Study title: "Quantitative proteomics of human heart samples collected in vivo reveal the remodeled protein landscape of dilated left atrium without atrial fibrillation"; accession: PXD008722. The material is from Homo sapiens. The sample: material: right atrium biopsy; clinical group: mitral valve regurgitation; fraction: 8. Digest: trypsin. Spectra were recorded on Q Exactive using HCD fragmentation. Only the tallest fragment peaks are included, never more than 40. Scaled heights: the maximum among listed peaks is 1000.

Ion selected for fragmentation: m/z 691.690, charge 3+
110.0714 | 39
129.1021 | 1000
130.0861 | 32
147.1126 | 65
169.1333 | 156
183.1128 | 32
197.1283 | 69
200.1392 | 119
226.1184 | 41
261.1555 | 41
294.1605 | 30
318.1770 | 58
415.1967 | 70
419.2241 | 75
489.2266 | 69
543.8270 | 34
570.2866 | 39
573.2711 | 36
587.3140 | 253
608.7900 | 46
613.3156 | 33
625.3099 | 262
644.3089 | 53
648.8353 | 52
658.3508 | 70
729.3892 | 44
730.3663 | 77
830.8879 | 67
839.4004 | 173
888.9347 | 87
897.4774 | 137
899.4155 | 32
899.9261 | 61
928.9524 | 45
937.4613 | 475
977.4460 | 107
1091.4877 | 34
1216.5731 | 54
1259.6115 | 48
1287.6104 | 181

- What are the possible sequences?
  AKPVW[Dioxidation]YAGRDPAAAPATGNK
Probability: 0.90

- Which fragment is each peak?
  - 147.1126: y1
- 261.1555: y2
- 318.1770: y3
- 419.2241: y4
- 587.3140: y6
- 294.1605: y6²⁺
- 658.3508: y7
- 729.3892: y8
- 897.4774: y10
- 613.3156: y13²⁺
- 648.8353: y14²⁺
- 730.3663: y15²⁺
- 839.4004: y16²⁺
- 888.9347: y17²⁺
- 937.4613: y18²⁺
- 625.3099: y18³⁺
- 200.1392: b2
- 129.1021: y1-H2O
- 130.0861: y1-NH3
- 570.2866: y6-NH3
- 830.8879: y16-NH3²⁺
- 928.9524: y18-NH3²⁺
- 183.1128: b2-NH3
- 169.1333: internal PV-CO
- 197.1283: internal PV
- 415.1967: internal PVW[Dioxidation]